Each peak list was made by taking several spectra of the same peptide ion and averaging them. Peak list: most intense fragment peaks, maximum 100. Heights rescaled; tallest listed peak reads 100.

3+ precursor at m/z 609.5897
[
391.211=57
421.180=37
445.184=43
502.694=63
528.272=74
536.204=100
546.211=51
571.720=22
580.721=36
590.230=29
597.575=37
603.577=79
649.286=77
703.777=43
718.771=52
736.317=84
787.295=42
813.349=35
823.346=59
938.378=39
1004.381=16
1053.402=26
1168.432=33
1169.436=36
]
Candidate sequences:
* RPHHMDDDSSIDMDR (99%)
Modifications: none | Molecular formula: C71H111N25O28S2 | Calculated mass: 1825.7472 Da | Matched intensity: 89% | Bonds covered: 11 of 14 | Stretches of unproven order: R1-P2, M13-R15
Interpreted peaks:
y3: 421.180
y4: 536.204
y5: 649.286
y6: 736.317
y7: 823.346
y8: 938.378
y9: 1053.402
y10: 1168.432
y12^2: 718.771
y13^2: 787.295
b3: 391.211
b4: 528.272
b7^2: 445.184
b8: 1004.381
b8^2: 502.694
b9^2: 546.211
b12^2: 703.777
b10-H2O^2: 580.721
parent-H2O^3: 603.577
y10 iso1: 1169.436

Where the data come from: Material from Zea mays was analysed. Fragmentation: CID.